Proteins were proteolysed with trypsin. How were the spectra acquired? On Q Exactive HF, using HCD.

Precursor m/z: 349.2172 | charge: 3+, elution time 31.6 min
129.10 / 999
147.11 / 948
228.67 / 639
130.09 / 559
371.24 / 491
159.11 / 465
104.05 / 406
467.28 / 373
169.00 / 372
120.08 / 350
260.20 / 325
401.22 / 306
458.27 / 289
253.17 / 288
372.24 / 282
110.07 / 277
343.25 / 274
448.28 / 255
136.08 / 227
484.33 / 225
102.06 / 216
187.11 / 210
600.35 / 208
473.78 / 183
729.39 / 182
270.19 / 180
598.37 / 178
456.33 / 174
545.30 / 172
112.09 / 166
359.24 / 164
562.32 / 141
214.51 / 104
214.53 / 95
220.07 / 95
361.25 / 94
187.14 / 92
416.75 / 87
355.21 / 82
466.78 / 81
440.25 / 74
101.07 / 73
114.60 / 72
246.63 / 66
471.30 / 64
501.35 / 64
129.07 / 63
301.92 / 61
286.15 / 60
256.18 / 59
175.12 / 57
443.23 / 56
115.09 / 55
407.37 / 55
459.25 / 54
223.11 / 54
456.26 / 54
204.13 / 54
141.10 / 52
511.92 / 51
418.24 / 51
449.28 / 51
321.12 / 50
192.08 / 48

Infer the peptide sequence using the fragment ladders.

The precursor ion (m/z 349.2172, charge 3+) has a neutral mass of 1044.630 Da.

y series, reading in from the C-terminus, initial value water plus a proton (19.018):
y1 147.11: +128.09 = K
y2 260.20: +113.09 = L/I
y3 361.25: +101.05 = T
y4 448.28: +87.03 = S
y5 562.32: +114.04 = N
Between the last y ion and the whole peptide (MH+): 483.32 = an unresolved gap

b-ion ladder, read starting at the N-terminus, from a single proton (1.007):
b2 270.19: +269.18 = a gap that fits L/I + R (order open)
b3 371.24: +101.05 = T
b4 484.33: +113.09 = L/I
b5 598.37: +114.04 = N

What the steps support is (269.18 Da)TLNSTLK; they leave the rest open. L is written for L/I.

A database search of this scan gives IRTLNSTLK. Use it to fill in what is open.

IR weighs 269.185, for the gap of 269.18.
Whole peptide: calculated 1044.629 Da, measured 1044.630.

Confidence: firm, 99%
Ions assigned:
- 129.10: y1-H2O
- 147.11: y1
- 130.09: y1-NH3
- 371.24: b3
- 260.20: y2
- 458.27: y8-NH3(2+)
- 253.17: b2-NH3
- 343.25: a3
- 448.28: y4
- 484.33: b4
- 270.19: b2
- 598.37: b5
- 456.33: a4
- 545.30: y5-NH3
- 112.09: immonium R-NH3
- 562.32: y5
- 361.25: y3
- 466.78: y8(2+)